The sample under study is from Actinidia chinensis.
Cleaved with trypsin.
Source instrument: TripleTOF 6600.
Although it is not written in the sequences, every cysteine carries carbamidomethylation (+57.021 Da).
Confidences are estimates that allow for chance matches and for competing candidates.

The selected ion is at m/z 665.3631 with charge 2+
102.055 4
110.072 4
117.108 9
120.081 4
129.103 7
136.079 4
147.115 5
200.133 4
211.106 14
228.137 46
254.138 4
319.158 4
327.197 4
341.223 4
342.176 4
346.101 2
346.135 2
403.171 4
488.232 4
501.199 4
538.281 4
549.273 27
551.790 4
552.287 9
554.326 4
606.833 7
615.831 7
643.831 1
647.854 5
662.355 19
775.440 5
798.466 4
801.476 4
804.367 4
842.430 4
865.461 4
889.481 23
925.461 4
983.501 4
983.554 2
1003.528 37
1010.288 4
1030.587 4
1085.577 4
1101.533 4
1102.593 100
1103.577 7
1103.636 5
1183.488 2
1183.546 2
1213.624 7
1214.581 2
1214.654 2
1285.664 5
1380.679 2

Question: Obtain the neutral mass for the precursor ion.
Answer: 1328.712 Da, obtained as 2 × (m/z − 1.00728).

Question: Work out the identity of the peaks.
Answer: imm E = 102.055; y1-H2O = 129.103; y1 = 147.115; b2-NH3 = 211.106; b2 = 228.137; QVN internal = 342.176; y4 = 549.273; y10-H2O 2+ = 606.833; y10 2+ = 615.831; y5 = 662.355; y6 = 775.440; y7 = 889.481; y8 = 1003.528; y9-NH3 = 1085.577; y9 = 1102.593; y10-NH3 = 1213.624

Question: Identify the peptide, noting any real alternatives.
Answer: VQVNNLICIEK
Conf.: confident, 99%
Alternative assignments: none in contention